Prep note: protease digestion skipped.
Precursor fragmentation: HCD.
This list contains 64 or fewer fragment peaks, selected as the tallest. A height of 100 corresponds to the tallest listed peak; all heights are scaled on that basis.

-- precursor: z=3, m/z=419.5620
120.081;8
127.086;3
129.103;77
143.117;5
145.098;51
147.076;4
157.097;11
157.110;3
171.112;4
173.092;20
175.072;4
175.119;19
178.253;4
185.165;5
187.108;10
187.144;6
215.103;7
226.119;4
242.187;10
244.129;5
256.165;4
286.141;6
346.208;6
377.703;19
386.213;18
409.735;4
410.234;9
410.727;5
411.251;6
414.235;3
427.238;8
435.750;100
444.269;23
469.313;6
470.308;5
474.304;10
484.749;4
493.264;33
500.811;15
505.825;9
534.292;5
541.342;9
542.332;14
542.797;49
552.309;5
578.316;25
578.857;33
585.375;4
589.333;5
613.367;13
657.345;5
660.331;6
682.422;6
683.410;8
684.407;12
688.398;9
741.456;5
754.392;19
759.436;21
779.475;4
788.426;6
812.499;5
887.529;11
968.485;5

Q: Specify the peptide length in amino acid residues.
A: 11 amino acid residues.

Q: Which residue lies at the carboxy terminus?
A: It is arginine (R).

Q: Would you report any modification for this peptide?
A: No modifications to list.

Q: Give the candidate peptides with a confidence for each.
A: TAVDVPTRQNR
Est. probability: 99%

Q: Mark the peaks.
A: 143.12 -> internal AV-CO, 145.10 -> a2, 157.11 -> y1-H2O, 171.11 -> internal AV, 173.09 -> b2, 175.12 -> y1, 187.11 -> internal VD-CO, 215.10 -> internal VD, 286.14 -> internal AVD, 377.70 -> y6-NH3^2, 386.21 -> y6^2, 427.24 -> y7-NH3^2, 435.75 -> y7^2, 484.75 -> y8-NH3^2, 493.26 -> y8^2, 542.80 -> y9^2, 578.32 -> y10^2, 657.35 -> y5-NH3, 754.39 -> y6-NH3, 968.49 -> y8-NH3

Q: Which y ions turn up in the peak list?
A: y1, y6, y7, y8, y9 and y10.